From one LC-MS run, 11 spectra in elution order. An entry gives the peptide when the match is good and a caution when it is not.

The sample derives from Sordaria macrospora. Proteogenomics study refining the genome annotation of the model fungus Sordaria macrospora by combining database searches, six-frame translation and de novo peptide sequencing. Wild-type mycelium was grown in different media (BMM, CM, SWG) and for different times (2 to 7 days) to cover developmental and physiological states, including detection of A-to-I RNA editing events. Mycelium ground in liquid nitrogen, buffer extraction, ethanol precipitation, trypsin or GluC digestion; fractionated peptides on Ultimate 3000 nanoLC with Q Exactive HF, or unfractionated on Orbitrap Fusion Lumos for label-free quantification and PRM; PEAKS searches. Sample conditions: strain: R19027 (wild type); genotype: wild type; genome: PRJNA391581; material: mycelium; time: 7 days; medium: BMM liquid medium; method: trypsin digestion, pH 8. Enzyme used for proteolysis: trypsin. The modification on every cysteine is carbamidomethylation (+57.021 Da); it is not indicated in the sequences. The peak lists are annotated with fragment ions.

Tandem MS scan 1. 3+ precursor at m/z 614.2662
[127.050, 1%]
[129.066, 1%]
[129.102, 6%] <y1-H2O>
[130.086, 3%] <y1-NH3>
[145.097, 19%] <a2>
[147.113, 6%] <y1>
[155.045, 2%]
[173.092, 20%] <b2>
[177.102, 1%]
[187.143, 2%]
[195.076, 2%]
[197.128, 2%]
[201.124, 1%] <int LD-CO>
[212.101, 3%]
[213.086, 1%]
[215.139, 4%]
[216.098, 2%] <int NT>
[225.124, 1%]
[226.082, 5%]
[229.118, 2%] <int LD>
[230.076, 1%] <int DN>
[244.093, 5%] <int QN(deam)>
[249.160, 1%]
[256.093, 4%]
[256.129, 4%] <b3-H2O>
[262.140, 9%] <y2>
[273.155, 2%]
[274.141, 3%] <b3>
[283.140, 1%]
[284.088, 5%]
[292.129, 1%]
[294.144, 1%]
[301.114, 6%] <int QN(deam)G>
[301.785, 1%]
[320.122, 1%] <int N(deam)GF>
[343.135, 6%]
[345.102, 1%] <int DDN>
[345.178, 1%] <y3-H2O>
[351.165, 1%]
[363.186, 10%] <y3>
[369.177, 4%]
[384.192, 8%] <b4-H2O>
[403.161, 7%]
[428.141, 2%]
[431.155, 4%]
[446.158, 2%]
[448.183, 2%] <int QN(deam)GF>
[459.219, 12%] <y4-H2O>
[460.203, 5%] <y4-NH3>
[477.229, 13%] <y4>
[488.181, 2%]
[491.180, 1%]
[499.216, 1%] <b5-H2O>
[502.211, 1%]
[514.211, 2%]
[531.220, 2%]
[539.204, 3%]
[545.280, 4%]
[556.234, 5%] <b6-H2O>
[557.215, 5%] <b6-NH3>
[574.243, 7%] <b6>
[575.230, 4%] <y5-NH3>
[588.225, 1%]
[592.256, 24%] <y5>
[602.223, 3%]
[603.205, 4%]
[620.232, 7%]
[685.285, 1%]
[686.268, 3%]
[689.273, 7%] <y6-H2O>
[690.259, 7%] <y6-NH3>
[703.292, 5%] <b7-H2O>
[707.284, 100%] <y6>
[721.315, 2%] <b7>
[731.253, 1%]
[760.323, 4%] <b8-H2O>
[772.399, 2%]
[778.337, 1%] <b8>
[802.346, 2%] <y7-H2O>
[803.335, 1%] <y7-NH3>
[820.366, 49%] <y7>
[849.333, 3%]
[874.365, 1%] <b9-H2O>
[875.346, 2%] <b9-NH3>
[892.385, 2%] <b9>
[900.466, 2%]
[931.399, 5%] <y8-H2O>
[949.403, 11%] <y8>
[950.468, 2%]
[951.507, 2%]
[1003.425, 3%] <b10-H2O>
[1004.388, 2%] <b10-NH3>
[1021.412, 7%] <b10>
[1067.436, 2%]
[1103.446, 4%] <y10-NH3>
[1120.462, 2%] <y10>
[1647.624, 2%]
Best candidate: TATQN(deam)GFGNELDDNTDK - 0.95
Modified residues: deamidation on N5; Calculated monoisotopic mass: 1839.7759 Da; Measured neutral mass: 1839.777 Da

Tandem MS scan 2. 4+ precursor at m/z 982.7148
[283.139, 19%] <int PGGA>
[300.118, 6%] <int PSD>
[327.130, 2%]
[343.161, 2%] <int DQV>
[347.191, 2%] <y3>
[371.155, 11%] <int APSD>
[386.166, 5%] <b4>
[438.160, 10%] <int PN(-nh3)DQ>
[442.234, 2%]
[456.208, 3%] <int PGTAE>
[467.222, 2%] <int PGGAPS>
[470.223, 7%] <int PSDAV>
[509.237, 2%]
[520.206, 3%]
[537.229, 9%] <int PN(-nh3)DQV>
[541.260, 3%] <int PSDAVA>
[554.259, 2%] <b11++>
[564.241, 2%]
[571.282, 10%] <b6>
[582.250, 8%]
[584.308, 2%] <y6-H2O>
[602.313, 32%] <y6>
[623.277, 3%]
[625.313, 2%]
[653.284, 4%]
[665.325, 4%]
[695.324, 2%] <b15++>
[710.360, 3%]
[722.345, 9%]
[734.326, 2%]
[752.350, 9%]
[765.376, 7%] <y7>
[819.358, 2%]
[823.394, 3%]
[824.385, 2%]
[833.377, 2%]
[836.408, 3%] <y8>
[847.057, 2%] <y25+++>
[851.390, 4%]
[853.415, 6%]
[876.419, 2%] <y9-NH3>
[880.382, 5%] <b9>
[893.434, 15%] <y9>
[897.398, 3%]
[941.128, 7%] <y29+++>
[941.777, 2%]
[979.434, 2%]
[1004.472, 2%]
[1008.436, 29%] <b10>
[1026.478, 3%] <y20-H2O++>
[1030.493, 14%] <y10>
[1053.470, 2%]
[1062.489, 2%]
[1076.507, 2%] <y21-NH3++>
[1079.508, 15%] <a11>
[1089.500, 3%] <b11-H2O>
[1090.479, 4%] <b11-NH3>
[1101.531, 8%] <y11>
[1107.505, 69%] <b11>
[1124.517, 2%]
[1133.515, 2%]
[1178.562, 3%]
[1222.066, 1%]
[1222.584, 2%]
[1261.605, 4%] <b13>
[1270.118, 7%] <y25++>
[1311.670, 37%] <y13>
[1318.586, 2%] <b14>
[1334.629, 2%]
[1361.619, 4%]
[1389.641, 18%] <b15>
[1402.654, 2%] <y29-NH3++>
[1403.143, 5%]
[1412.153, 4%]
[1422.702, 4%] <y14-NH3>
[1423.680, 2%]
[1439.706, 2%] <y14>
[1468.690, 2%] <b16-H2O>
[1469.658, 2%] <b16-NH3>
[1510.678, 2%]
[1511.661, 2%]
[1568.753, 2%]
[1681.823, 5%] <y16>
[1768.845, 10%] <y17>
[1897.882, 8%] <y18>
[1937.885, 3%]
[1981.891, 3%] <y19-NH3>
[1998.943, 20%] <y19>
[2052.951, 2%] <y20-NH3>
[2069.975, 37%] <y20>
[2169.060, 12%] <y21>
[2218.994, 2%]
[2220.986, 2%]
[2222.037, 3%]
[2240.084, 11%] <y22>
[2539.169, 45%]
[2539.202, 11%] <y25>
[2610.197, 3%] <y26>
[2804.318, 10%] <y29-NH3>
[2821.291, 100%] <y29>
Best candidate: AGQEGKPN(-nh3)DQVPGGAPSDAVATESNQQPIAHGAYPGTAEK - 0.55; AGQEGKPNDQ(-nh3)VPGGAPSDAVATESNQQPIAHGAYPGTAEK - 0.20
The peaks do not settle the modification site.
Measured neutral mass: 3926.830 Da

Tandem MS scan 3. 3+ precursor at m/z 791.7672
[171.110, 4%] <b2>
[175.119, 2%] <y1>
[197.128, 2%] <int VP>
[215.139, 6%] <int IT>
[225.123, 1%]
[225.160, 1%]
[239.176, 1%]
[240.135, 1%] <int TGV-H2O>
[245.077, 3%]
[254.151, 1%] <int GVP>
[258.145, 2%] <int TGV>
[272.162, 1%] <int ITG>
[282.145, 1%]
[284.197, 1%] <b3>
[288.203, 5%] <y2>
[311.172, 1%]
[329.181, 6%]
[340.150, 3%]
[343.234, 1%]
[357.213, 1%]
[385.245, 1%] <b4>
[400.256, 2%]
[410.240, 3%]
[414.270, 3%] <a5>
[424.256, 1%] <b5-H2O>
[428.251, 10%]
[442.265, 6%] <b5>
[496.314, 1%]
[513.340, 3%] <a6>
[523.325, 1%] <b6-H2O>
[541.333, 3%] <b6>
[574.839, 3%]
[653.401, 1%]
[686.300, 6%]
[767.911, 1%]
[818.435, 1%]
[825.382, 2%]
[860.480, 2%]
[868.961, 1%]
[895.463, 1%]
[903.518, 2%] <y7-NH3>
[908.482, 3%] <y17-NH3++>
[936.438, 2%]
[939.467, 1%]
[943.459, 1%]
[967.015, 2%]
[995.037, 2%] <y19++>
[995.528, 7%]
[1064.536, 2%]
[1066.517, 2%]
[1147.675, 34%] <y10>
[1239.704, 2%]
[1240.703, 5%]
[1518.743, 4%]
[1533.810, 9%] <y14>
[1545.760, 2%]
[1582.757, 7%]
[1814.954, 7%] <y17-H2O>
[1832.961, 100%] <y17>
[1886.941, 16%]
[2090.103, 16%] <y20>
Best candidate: VAITGVPTTPSSN(deam)GAVPLRHELR - 0.85
Modified residues: deamidation on N13; Calculated monoisotopic mass: 2372.2812 Da; Measured neutral mass: 2372.280 Da

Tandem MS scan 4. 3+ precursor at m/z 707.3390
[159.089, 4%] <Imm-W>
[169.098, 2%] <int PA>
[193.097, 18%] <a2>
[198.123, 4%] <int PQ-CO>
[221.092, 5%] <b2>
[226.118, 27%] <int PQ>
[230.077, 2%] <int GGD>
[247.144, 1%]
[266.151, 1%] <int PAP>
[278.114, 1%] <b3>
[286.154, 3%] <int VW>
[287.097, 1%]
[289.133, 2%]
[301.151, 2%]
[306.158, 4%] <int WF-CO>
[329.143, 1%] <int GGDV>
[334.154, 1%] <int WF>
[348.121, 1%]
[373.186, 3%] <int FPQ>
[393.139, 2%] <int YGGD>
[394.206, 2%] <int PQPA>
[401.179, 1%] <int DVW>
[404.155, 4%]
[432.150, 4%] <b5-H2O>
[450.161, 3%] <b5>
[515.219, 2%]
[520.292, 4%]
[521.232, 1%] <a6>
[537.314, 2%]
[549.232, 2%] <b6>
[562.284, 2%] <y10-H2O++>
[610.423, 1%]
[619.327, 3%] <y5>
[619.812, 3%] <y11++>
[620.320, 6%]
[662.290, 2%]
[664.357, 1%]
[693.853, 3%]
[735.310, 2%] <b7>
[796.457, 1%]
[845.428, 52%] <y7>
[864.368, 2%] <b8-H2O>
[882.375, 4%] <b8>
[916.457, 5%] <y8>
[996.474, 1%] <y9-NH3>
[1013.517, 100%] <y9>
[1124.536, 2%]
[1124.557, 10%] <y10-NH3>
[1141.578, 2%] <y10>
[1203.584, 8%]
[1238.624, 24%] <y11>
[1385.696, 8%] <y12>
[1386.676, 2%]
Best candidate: GYGGDVWFPQPAPED(-h2o)HPLR - 0.80
Measured neutral mass: 2118.995 Da

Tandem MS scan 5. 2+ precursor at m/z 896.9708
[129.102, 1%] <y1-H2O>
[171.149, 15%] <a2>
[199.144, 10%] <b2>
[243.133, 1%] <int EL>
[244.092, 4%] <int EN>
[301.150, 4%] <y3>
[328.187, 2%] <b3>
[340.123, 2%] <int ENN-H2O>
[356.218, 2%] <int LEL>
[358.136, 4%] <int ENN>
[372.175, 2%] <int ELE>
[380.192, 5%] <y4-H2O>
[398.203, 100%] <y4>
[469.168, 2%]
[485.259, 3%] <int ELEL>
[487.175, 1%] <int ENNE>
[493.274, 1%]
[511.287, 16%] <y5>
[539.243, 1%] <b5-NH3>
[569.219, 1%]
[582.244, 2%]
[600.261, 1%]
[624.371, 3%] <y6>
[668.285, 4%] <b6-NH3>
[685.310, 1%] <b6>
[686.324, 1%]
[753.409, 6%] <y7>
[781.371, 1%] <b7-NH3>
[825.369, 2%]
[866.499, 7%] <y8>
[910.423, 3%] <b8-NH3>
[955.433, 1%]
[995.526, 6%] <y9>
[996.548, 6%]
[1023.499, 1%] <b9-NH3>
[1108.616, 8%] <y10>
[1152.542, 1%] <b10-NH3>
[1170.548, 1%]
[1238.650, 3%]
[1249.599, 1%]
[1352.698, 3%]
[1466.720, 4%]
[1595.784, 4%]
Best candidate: VVENNELELEIIPN(-nh3)GK - 0.75
Measured neutral mass: 1791.927 Da

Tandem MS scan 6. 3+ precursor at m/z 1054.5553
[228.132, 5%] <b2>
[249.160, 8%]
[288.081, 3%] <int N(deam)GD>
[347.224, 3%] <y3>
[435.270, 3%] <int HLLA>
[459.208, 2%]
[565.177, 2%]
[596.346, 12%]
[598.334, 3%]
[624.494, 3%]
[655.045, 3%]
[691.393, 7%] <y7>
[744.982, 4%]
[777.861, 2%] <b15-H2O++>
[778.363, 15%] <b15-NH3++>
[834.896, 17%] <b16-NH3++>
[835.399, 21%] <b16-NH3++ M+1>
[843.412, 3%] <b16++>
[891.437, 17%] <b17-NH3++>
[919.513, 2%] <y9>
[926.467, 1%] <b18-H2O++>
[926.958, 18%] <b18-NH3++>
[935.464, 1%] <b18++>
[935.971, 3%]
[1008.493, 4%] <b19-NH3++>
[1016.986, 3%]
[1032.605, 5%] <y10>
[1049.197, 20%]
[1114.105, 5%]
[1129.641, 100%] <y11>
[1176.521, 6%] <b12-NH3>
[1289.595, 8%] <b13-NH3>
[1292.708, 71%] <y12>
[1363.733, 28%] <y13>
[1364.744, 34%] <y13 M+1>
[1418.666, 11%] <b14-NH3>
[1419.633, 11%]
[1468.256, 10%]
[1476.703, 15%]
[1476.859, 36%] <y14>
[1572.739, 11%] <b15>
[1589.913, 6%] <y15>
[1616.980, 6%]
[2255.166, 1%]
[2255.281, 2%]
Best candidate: QVN(deam)GDVAHNSAVIEHLLAYPIVESGISTVK - 0.55; QVNGDVAHN(deam)SAVIEHLLAYPIVESGISTVK - 0.10
The peaks do not settle the modification site.
Measured neutral mass: 3160.644 Da

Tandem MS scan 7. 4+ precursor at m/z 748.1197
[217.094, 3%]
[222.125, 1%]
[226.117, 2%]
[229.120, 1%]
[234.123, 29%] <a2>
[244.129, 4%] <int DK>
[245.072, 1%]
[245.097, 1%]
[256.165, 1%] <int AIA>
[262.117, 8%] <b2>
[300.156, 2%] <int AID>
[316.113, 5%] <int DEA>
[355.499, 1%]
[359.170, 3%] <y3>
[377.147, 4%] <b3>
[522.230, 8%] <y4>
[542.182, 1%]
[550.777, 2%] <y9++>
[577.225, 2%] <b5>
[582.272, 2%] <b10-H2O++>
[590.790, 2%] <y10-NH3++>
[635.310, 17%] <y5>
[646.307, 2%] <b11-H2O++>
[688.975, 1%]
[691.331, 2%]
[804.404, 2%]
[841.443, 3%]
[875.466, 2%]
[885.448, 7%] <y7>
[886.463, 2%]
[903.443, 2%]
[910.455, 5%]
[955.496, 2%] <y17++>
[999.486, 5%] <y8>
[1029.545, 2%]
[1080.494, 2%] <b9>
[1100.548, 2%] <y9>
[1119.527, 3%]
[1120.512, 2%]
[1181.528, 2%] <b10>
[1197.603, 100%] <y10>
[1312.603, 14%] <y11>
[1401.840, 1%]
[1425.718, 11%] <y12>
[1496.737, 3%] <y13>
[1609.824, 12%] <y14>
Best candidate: NFDEAIDKFTQAIALDPTNHILYSN(-nh3)R - 0.70
Measured neutral mass: 2988.450 Da

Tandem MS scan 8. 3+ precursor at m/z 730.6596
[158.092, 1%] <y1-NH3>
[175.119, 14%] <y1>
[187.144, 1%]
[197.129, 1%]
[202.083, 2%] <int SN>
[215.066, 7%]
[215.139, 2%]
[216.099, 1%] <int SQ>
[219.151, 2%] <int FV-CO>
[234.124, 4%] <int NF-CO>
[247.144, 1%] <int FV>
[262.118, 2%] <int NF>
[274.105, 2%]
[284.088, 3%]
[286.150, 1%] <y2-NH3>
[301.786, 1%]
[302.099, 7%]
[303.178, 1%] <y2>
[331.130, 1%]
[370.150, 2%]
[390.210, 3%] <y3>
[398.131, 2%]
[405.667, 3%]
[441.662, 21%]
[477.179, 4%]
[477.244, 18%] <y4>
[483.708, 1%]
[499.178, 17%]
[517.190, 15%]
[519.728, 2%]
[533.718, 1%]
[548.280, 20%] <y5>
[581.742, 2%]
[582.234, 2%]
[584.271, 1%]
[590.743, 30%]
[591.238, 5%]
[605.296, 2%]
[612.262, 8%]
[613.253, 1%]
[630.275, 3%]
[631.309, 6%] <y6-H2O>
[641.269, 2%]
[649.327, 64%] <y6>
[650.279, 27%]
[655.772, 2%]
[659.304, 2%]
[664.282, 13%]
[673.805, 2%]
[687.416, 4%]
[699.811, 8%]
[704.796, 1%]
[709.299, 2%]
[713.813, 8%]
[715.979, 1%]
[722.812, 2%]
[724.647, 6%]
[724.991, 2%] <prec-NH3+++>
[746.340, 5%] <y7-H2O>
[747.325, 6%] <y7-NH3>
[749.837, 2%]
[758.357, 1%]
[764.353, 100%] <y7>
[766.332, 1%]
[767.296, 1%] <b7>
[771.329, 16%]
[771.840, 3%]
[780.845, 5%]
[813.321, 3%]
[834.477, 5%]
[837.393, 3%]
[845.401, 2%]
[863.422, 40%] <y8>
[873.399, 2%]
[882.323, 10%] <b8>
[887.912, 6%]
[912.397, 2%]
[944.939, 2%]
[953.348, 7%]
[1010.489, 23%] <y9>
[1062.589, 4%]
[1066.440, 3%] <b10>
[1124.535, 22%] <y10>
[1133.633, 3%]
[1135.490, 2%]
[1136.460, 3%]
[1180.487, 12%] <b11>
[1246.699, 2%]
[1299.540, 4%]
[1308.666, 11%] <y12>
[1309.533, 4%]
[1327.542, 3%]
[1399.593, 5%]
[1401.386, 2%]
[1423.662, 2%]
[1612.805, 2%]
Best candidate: GDSNT(ph)IVDAINFVDTASSQR - 0.75; GDS(ph)NTIVDAINFVDTASSQR - 0.15
The peaks do not settle the modification site.
Measured neutral mass: 2188.957 Da

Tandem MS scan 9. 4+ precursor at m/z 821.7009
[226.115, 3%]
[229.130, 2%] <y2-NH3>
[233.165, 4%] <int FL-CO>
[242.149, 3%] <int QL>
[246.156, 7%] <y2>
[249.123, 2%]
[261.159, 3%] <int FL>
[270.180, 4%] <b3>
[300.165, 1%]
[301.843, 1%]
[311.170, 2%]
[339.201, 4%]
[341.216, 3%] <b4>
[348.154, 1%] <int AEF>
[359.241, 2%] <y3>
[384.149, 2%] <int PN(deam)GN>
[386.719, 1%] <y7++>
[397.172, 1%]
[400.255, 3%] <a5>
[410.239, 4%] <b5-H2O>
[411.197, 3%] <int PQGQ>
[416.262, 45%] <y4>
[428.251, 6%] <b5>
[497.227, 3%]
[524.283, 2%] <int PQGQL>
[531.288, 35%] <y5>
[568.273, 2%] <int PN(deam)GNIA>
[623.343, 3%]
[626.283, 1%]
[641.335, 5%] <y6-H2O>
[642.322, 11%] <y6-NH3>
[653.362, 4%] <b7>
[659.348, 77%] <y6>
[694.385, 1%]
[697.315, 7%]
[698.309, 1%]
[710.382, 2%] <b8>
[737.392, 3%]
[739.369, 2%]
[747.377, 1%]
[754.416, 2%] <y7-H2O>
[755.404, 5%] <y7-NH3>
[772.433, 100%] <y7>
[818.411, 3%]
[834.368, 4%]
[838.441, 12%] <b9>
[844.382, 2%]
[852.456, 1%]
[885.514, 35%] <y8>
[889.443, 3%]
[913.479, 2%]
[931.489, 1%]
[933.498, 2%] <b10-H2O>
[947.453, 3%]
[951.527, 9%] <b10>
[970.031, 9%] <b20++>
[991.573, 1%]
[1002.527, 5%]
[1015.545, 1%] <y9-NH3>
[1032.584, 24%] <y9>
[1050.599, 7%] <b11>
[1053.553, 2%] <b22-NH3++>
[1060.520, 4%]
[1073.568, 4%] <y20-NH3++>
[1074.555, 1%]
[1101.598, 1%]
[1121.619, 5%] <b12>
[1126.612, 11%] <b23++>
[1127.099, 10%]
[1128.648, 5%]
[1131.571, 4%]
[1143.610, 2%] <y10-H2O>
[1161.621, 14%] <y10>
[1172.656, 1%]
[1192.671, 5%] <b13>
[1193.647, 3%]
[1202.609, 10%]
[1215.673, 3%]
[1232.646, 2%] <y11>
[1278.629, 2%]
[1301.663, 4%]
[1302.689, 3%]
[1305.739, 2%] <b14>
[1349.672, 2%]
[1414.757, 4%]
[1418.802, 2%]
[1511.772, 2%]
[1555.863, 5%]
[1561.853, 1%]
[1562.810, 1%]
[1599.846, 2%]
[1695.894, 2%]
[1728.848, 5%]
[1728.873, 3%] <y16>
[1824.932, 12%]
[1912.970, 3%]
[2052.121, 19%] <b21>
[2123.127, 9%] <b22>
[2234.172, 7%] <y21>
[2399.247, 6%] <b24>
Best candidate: IVGASPQGQLVAAILHPN(deam)GNIAEFLLQDGLAR - 0.75; IVGASPQGQLVAAILHPNGN(deam)IAEFLLQDGLAR - 0.20
The peaks do not settle the modification site.
Measured neutral mass: 3282.774 Da

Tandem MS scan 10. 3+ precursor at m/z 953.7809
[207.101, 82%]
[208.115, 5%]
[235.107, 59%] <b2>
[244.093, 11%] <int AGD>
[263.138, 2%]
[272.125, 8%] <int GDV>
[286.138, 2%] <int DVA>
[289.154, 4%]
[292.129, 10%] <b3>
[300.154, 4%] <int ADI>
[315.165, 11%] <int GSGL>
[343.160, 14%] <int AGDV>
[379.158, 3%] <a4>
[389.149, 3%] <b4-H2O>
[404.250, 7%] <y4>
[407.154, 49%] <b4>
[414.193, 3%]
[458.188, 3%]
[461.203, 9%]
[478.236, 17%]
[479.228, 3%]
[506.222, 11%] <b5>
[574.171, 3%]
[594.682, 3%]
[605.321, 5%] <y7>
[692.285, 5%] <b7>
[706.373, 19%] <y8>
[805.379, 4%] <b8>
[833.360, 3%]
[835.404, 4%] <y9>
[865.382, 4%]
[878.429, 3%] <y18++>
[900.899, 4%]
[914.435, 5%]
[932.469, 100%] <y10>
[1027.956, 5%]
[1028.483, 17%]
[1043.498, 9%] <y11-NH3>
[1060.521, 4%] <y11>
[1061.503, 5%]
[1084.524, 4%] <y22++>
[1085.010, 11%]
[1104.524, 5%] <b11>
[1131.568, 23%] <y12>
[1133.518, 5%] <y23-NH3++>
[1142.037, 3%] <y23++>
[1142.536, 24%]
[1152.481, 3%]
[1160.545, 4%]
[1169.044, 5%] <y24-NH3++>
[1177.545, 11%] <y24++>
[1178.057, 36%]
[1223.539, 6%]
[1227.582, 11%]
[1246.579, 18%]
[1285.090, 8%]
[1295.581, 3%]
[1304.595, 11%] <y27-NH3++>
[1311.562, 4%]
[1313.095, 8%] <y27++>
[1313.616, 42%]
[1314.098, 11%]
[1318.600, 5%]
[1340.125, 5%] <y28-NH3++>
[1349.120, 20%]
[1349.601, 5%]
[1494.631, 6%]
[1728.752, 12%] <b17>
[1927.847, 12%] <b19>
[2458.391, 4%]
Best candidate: YAGDVADIVEALSSLADAQPETGSGSGLK with a potassium ion in place of a proton (+37.956 Da) (unlocalised) - 0.90
Measured neutral mass: 2858.321 Da

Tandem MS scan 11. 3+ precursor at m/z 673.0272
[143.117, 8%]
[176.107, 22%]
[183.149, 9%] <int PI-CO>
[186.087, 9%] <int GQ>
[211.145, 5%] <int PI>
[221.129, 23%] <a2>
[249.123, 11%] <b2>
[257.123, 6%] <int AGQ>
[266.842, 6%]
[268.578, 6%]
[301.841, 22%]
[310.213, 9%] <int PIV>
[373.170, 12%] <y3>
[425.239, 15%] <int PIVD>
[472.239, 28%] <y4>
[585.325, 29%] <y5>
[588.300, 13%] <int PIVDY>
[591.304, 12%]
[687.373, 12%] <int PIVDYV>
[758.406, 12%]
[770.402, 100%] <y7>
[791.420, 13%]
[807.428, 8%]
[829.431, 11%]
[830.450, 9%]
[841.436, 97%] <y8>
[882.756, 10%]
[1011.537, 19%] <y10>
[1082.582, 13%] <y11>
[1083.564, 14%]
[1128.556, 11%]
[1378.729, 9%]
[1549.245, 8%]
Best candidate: FTPIVDYVAAVAGQLVD(-h2o)EK - 0.35
Measured neutral mass: 2016.060 Da